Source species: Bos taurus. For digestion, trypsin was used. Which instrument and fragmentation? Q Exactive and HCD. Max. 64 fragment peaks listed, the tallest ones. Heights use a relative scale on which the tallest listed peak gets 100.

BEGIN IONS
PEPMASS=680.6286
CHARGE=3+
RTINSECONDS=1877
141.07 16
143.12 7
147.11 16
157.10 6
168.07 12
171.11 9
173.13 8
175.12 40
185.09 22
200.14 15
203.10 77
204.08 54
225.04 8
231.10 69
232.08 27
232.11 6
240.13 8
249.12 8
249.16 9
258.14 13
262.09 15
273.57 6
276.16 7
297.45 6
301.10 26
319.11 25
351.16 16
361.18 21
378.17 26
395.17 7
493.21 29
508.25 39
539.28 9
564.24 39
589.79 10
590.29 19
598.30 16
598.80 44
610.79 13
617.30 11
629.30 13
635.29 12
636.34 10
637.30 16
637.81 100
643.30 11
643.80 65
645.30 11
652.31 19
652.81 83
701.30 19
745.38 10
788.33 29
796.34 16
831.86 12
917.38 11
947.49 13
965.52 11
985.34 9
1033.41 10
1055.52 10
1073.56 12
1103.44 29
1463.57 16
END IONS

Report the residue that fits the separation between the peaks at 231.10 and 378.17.
Difference 147.07, in line with phenylalanine (F) (residue mass 147.07).

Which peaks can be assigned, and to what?
y1: 147.11
a2: 203.10
b2: 231.10
y2-18: 258.14
y2: 276.16
y6^2: 351.16
b3: 378.17
y4: 493.21
y5: 564.24
y6: 701.30
y7: 788.33
y14^2: 796.34
y15^2: 831.86
y8: 917.38
y10: 1103.44

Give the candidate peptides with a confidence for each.
1) TEFAKTC(cam)VADESHAGC(cam)EK: firm, 99%